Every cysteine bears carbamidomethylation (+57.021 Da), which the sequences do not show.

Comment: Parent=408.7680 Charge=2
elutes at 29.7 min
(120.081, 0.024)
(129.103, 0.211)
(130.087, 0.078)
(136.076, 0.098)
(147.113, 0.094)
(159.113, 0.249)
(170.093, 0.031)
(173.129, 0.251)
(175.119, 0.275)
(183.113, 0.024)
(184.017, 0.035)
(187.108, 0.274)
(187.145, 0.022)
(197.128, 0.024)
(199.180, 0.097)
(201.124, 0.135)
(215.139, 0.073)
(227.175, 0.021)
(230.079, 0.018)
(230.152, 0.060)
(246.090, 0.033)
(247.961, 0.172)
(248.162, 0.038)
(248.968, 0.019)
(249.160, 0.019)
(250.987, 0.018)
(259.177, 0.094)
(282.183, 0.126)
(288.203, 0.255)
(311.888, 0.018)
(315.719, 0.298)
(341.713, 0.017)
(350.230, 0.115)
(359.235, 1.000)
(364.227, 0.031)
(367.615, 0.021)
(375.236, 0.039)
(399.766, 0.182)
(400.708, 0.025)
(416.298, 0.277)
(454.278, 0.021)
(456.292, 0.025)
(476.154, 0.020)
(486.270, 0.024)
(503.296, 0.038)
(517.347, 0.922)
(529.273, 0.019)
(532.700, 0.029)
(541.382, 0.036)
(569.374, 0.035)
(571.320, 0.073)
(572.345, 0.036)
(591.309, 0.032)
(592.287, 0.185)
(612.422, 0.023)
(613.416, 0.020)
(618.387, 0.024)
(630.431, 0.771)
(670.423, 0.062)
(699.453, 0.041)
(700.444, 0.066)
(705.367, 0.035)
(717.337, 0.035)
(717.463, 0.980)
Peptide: VSLTKLR (prob. 0.99)
PTMs: none
Calculated monoisotopic mass: 815.5229 Da
Error: -1.8 ppm
Share of listed intensity explained: 77%
Bond coverage: 6 of 6
Source protein: Leucine-rich repeat-containing protein 39 (LRRC39, Q96DD0)
Residues: 47-53
Protein's organism: Homo sapiens
Peak identities: 175.119 (y1) | 288.203 (y2) | 416.298 (y3) | 517.347 (y4) | 259.177 (y4^2) | 630.431 (y5) | 315.719 (y5^2) | 717.463 (y6) | 359.235 (y6^2) | 187.108 (b2) | 612.422 (y5-H2O) | 699.453 (y6-H2O) | 350.230 (y6-H2O^2) | 282.183 (b3-H2O) | 159.113 (a2) | 399.766 (p-H2O^2) | 173.129 (int SL-CO) | 183.113 (int SL-H2O) | 187.145 (int LT-CO) | 197.128 (int LT-H2O) | 201.124 (int SL) | 215.139 (int LT) | 230.152 (int TK)

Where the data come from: Species of origin: Homo sapiens. Digestion was done with trypsin. How were the ions fragmented? By HCD.